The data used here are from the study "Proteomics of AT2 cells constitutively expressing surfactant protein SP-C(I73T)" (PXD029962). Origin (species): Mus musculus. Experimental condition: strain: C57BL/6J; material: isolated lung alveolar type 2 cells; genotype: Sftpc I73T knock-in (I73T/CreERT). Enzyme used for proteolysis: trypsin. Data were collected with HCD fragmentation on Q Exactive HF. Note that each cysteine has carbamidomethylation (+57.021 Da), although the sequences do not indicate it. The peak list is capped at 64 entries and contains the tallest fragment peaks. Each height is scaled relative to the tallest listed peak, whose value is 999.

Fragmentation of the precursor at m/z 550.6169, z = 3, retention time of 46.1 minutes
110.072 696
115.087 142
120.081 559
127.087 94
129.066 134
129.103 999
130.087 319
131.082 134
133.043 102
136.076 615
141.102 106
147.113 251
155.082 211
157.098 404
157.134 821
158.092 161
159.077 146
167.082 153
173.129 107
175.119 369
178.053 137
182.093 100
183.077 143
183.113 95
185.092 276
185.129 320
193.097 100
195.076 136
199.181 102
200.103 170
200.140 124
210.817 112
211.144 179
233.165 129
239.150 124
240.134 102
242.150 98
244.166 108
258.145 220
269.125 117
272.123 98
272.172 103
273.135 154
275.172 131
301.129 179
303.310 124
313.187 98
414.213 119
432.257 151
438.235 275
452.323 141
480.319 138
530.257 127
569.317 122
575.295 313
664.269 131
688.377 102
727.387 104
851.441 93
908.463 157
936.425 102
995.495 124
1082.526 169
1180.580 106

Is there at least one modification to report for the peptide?
No.

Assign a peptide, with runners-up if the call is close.
ALQASPSSGYLHYQK - 99%

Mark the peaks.
129.10  y1-H2O
157.13  a2
110.07  immonium H
136.08  immonium Y
185.13  b2
130.09  y1-NH3
575.30  y4
438.24  y3
147.11  y1
258.15  y2-NH3
1082.53  y9
908.46  y7
275.17  y2
995.50  y8
414.21  int. YLH
688.38  y5
313.19  b3
272.12  int. SPS
851.44  y6

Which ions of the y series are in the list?
y1, y2, y3, y4, y5, y6, y7, y8 and y9.

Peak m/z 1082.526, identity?
It is y9 at m/z 1082.526: the last 9 residues (SSGYLHYQK), charge 1+.